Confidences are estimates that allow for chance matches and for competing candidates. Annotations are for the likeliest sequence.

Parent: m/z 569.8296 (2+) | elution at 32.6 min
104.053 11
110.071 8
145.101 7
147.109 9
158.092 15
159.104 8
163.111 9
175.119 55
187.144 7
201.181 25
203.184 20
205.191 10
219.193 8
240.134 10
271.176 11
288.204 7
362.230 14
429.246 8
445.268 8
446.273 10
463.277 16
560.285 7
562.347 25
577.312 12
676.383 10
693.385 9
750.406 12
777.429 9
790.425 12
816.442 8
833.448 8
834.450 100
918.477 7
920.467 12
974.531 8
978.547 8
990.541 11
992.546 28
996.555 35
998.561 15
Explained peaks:
mz,ion
175.119,y1
288.204,y2
446.273,y4
577.312,y5
676.383,y6
777.429,y7
362.230,b1
463.277,b2
562.347,b3
693.385,b4
750.406,b5
158.092,y1-17
271.176,y2-17
429.246,y4-17
560.285,y5-17
445.268,b2-18
833.448,b6-18
104.053,Imm-M
Candidate: (+304.21)-GTVMGTLR [near certain, 99%]
Modified residues: an iTRAQ 8-plex tag on the N-terminus; Theoretical neutral mass: 1137.6483 Da; Precursor error: -3.2 ppm; Explained intensity: 40%; Cleavages seen: 7 of 7; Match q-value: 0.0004; Stretches of unproven order: none

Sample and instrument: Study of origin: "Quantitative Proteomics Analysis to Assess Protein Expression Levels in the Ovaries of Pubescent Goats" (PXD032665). Biological source: Capra hircus. Sample details: strain: Anhui white goat; material: ovary; itraq mix: prepubertal and pubertal ovaries. Protein digestion was performed with trypsin. Data acquired on Q Exactive HF.